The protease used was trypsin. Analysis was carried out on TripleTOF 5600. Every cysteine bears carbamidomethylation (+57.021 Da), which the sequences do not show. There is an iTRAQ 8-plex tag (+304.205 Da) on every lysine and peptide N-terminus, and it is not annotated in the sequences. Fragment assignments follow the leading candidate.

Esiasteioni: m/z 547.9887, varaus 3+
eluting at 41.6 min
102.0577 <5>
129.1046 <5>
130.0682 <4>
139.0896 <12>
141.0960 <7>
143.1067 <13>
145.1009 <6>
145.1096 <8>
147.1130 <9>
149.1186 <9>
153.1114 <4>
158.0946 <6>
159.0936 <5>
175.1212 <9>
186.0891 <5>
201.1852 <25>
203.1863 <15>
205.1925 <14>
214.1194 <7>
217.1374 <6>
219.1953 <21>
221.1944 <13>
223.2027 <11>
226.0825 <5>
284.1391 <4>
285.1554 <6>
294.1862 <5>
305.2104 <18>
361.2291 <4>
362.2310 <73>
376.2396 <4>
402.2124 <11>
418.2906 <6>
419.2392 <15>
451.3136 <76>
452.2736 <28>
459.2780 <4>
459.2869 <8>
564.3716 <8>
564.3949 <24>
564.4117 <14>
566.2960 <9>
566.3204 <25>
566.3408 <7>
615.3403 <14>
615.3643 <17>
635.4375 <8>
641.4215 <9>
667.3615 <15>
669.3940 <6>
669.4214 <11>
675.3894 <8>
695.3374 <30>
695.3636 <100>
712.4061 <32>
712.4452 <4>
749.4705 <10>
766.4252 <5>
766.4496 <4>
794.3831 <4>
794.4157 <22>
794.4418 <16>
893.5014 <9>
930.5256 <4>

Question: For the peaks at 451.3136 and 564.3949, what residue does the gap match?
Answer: They sit 113.0813 apart, and that matches leucine or isoleucine (L/I) (residue mass 113.0841).

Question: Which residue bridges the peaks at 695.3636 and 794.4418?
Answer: The spacing comes out at 99.0782. That corresponds to valine (V), residue mass 99.0684.

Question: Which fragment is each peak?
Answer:
- b3, 695.3636
- y1, 451.3136
- b1, 452.2736
- b2, 566.3204
- y2, 564.3949
- intact tag, 305.2104
- b4, 794.4418
- a3, 667.3615
- y4, 749.4705
- b5, 893.5014
- y3, 635.4375
- int VNA, 285.1554

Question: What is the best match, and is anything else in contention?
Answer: FNEVVNALK (90%)